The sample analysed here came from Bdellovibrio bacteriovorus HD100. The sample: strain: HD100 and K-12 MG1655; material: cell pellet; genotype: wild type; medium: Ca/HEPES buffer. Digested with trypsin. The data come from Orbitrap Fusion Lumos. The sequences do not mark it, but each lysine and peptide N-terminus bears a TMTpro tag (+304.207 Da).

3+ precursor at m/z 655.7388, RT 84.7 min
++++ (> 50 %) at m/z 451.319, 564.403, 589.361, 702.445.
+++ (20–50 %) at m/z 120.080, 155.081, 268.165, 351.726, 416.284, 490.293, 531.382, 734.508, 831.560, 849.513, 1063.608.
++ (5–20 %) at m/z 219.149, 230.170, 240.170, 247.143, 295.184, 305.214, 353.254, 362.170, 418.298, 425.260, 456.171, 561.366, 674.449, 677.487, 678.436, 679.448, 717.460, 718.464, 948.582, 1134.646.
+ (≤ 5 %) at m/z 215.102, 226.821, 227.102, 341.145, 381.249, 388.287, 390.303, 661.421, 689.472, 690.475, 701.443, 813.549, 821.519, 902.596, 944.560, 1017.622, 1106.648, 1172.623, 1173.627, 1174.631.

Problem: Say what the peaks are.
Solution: 451.319: y1, 702.445: b4, 589.361: b3, 564.403: y2, 831.560: y5, 849.513: b5, 490.293: b2, 120.080: imm. F, 734.508: y4, 1063.608: b7, 416.284: y5++, 155.081: int. PG, 268.165: int. PGL, 362.170: int. FVD, 677.487: y3, 1134.646: b8, 561.366: a3, 305.214: intact tag, 674.449: a4, 219.149: int. FV-CO, 948.582: b6, 247.143: int. FV, 341.145: int. DAPG, 821.519: a5, 1017.622: y7, 381.249: int. PGLI, 215.102: int. VD, 902.596: y6, 1106.648: a8

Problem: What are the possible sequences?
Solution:
1. GQVIFVDAPGLIK, 99%